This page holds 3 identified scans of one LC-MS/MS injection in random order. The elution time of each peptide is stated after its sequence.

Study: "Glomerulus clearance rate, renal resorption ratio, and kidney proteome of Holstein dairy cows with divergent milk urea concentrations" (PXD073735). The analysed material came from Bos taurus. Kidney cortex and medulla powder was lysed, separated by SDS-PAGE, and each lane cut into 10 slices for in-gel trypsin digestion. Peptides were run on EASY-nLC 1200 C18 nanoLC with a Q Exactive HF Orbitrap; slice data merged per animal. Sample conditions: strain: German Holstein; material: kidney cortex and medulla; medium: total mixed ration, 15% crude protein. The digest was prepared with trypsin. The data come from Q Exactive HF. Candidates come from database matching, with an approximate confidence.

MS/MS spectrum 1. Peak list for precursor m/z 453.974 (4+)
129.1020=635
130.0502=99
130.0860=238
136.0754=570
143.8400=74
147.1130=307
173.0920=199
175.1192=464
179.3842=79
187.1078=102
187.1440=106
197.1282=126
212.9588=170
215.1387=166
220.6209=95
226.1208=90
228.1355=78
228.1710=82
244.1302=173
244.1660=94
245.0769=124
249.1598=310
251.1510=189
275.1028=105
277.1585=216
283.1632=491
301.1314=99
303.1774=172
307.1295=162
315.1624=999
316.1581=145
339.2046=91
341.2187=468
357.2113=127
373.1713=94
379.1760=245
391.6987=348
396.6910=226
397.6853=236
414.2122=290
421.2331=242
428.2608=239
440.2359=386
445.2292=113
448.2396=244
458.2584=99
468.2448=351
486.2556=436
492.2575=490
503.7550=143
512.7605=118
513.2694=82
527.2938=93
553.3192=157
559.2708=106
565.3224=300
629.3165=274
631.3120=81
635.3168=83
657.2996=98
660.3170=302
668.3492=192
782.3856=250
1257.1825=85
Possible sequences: {"KVETSDEEINDLHQR": "99%"}
Fragment matches:
129.1020=635 <unassigned>
130.0502=99 <unassigned>
130.0860=238 <unassigned>
136.0754=570 <unassigned>
143.8400=74 <unassigned>
147.1130=307 <unassigned>
173.0920=199 <unassigned>
175.1192=464 <y1+>
179.3842=79 <unassigned>
187.1078=102 <unassigned>
187.1440=106 <unassigned>
197.1282=126 <unassigned>
212.9588=170 <unassigned>
215.1387=166 <unassigned>
220.6209=95 <y3++>
226.1208=90 <unassigned>
228.1355=78 <unassigned>
228.1710=82 <b2+>
244.1302=173 <unassigned>
244.1660=94 <unassigned>
245.0769=124 <unassigned>
249.1598=310 <unassigned>
251.1510=189 <unassigned>
275.1028=105 <unassigned>
277.1585=216 <y4++>
283.1632=491 <unassigned>
301.1314=99 <unassigned>
303.1774=172 <y2+>
307.1295=162 <unassigned>
315.1624=999 <unassigned>
316.1581=145 <unassigned>
339.2046=91 <b3-H2O+>
341.2187=468 <unassigned>
357.2113=127 <b3+>
373.1713=94 <unassigned>
379.1760=245 <unassigned>
391.6987=348 <y6++>
396.6910=226 <unassigned>
397.6853=236 <unassigned>
414.2122=290 <unassigned>
421.2331=242 <unassigned>
428.2608=239 <unassigned>
440.2359=386 <y3+>
445.2292=113 <unassigned>
448.2396=244 <y7++>
458.2584=99 <b4+>
468.2448=351 <unassigned>
486.2556=436 <unassigned>
492.2575=490 <unassigned>
503.7550=143 <y8-H2O++>
512.7605=118 <y8++>
513.2694=82 <unassigned>
527.2938=93 <unassigned>
553.3192=157 <y4+>
559.2708=106 <unassigned>
565.3224=300 <unassigned>
629.3165=274 <unassigned>
631.3120=81 <unassigned>
635.3168=83 <unassigned>
657.2996=98 <unassigned>
660.3170=302 <b6+>
668.3492=192 <y5+>
782.3856=250 <y6+>
1257.1825=85 <unassigned>
Eluted at 25.0 min

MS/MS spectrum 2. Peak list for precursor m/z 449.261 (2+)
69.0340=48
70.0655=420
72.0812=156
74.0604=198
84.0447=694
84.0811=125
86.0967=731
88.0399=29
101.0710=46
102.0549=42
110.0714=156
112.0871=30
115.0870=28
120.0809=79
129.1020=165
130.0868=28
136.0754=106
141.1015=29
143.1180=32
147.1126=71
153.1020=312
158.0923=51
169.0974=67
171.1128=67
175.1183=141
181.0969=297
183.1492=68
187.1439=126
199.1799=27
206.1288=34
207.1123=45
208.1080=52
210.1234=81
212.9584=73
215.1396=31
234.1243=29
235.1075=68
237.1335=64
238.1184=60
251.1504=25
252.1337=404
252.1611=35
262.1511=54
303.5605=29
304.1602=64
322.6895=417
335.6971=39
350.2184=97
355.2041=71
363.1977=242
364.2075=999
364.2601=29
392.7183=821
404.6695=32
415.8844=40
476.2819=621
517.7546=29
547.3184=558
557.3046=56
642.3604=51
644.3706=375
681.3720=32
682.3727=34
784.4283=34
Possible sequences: {"LGT(-h2o)PALTSR": "90%"}
Fragment matches:
69.0340=48 <unassigned>
70.0655=420 <P immonium>
72.0812=156 <unassigned>
74.0604=198 <T immonium>
84.0447=694 <unassigned>
84.0811=125 <unassigned>
86.0967=731 <L/I immonium>
88.0399=29 <unassigned>
101.0710=46 <unassigned>
102.0549=42 <unassigned>
110.0714=156 <unassigned>
112.0871=30 <R-NH3 immonium>
115.0870=28 <unassigned>
120.0809=79 <unassigned>
129.1020=165 <unassigned>
130.0868=28 <unassigned>
136.0754=106 <unassigned>
141.1015=29 <internal PA-CO>
143.1180=32 <a2+>
147.1126=71 <unassigned>
153.1020=312 <b2-H2O+>
158.0923=51 <y1-NH3+>
169.0974=67 <internal PA>
171.1128=67 <b2+>
175.1183=141 <y1+>
181.0969=297 <internal T(-h2o)P>
183.1492=68 <unassigned>
187.1439=126 <internal LT-CO>
199.1799=27 <unassigned>
206.1288=34 <unassigned>
207.1123=45 <unassigned>
208.1080=52 <unassigned>
210.1234=81 <unassigned>
212.9584=73 <unassigned>
215.1396=31 <internal LT>
234.1243=29 <internal T(-h2o)PA-H2O>
235.1075=68 <unassigned>
237.1335=64 <unassigned>
238.1184=60 <internal GT(-h2o)P>
251.1504=25 <unassigned>
252.1337=404 <internal T(-h2o)PA>
252.1611=35 <unassigned>
262.1511=54 <y2+>
303.5605=29 <unassigned>
304.1602=64 <unassigned>
322.6895=417 <y6++>
335.6971=39 <unassigned>
350.2184=97 <unassigned>
355.2041=71 <y7-H2O++>
363.1977=242 <y3+>
364.2075=999 <y7++>
364.2601=29 <unassigned>
392.7183=821 <y8++>
404.6695=32 <unassigned>
415.8844=40 <unassigned>
476.2819=621 <y4+>
517.7546=29 <unassigned>
547.3184=558 <y5+>
557.3046=56 <unassigned>
642.3604=51 <unassigned>
644.3706=375 <y6+>
681.3720=32 <unassigned>
682.3727=34 <unassigned>
784.4283=34 <y8+>
Eluted at 30.0 min

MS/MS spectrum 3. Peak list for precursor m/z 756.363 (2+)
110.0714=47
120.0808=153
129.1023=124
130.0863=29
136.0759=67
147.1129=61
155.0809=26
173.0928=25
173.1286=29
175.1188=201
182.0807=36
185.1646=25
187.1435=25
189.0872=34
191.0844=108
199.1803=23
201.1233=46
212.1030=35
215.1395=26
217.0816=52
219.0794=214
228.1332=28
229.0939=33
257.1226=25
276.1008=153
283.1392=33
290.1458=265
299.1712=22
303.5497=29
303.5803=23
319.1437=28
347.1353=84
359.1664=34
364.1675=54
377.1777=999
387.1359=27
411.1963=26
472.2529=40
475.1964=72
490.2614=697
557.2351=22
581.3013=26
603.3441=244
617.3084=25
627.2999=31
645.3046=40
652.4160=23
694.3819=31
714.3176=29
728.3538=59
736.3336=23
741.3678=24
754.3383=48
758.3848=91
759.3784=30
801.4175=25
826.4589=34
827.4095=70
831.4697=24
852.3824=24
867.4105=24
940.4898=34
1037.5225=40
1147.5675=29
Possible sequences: {"M(ox)AGAQGLLC(triox)LLSDR": "90%"}
Fragment matches:
110.0714=47 <unassigned>
120.0808=153 <unassigned>
129.1023=124 <unassigned>
130.0863=29 <unassigned>
136.0759=67 <unassigned>
147.1129=61 <unassigned>
155.0809=26 <b2-CH4SO+>
173.0928=25 <unassigned>
173.1286=29 <internal LS-CO>
175.1188=201 <y1+>
182.0807=36 <unassigned>
185.1646=25 <unassigned>
187.1435=25 <unassigned>
189.0872=34 <unassigned>
191.0844=108 <a2+>
199.1803=23 <unassigned>
201.1233=46 <internal LS>
212.1030=35 <b3-CH4SO+>
215.1395=26 <unassigned>
217.0816=52 <unassigned>
219.0794=214 <b2+>
228.1332=28 <unassigned>
229.0939=33 <unassigned>
257.1226=25 <internal GAQ>
276.1008=153 <b3+>
283.1392=33 <b4-CH4SO+>
290.1458=265 <y2+>
299.1712=22 <internal QGL>
303.5497=29 <unassigned>
303.5803=23 <unassigned>
319.1437=28 <a4+>
347.1353=84 <b4+>
359.1664=34 <y3-H2O+>
364.1675=54 <unassigned>
377.1777=999 <y3+>
387.1359=27 <unassigned>
411.1963=26 <b5-CH4SO+>
472.2529=40 <y4-H2O+>
475.1964=72 <b5+>
490.2614=697 <y4+>
557.2351=22 <unassigned>
581.3013=26 <b7-CH4SO+>
603.3441=244 <y5+>
617.3084=25 <a7+>
627.2999=31 <unassigned>
645.3046=40 <b7+>
652.4160=23 <unassigned>
694.3819=31 <unassigned>
714.3176=29 <unassigned>
728.3538=59 <unassigned>
736.3336=23 <y6-H2O+>
741.3678=24 <unassigned>
754.3383=48 <y6+>
758.3848=91 <b8+>
759.3784=30 <unassigned>
801.4175=25 <unassigned>
826.4589=34 <unassigned>
827.4095=70 <unassigned>
831.4697=24 <unassigned>
852.3824=24 <unassigned>
867.4105=24 <unassigned>
940.4898=34 <unassigned>
1037.5225=40 <y9+>
1147.5675=29 <y10-H2O+>
Eluted at 81.5 min